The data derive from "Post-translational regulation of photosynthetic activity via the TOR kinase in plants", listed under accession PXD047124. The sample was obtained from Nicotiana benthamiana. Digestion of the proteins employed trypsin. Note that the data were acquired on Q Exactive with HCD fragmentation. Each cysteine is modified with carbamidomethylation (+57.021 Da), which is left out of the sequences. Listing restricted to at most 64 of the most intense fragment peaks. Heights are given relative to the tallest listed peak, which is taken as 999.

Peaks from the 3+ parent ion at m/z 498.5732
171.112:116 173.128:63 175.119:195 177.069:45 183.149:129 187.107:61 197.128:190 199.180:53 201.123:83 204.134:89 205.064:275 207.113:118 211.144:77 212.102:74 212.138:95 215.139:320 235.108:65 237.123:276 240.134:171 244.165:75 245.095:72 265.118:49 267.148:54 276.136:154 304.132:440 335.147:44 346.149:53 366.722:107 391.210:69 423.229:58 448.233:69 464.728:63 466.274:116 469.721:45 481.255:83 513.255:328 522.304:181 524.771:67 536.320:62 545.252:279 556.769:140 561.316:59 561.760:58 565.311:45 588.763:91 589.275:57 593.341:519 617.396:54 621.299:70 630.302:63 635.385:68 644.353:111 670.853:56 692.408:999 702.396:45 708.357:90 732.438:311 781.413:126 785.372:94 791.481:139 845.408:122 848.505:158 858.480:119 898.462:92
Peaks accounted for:
  175.119 y1
  335.147 y2
  448.233 y3
  561.316 y4
  708.357 y5
  845.408 y6
  545.252 y8++
  588.763 y9++
  171.112 b2
  644.353 y5-CH4SO
  781.413 y6-CH4SO
  513.255 y8-CH4SO++
  556.769 y9-CH4SO++
Best hit: GIFSPM[Oxidation]HM[Oxidation]ILCR
Confidence: 90%
Modifications: oxidation on M6 and oxidation on M8
Elemental formula: C64H104N18O17S3
Calculated monoisotopic mass: 1492.6989 Da
Bonds covered: 9 of 11
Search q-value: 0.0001
Residues whose order the peaks leave open: G1-I2, P5-M6